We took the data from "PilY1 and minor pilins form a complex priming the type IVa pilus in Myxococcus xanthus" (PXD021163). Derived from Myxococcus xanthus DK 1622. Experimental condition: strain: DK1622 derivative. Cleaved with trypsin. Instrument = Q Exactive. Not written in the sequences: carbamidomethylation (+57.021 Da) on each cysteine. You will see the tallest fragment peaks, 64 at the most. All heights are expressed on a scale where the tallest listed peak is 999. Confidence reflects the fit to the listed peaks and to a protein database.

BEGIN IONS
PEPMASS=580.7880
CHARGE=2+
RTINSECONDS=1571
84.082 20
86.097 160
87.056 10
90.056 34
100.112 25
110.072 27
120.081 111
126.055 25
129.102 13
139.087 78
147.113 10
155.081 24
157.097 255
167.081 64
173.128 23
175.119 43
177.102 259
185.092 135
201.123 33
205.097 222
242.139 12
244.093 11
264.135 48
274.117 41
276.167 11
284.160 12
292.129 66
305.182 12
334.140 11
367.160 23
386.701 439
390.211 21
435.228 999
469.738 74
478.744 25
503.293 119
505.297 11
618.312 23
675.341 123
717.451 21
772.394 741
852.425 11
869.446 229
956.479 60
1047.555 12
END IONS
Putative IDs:
1. GFSPPGDLNTR [0.99]
Mods: none
Calculated monoisotopic mass: 1159.5622 Da
Share of listed intensity explained: 91%
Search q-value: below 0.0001
From protein: TonB-dependent receptor (MXAN_0518, Q1DEY6)
Organism: Myxococcus xanthus
Observed mass: 1159.561 Da
Stretches of unproven order: G1-F2, G6-D7
Fragment ions:
  86.097 imm(L/I)
  87.056 imm(N)
  120.081 imm(F)
  155.081 int. PG
  157.097 int. SP-CO
  167.081 int. SP-H2O
  175.119 y1
  177.102 a2
  185.092 int. SP
  205.097 b2
  264.135 a3
  274.117 b3-H2O
  276.167 y2
  292.129 b3
  367.160 int. PPGD
  386.701 y7++
  390.211 y3
  435.228 y8++
  469.738 y9-H2O++
  478.744 y9++
  503.293 y4
  675.341 y6
  772.394 y7
  852.425 y8-NH3
  869.446 y8
  956.479 y9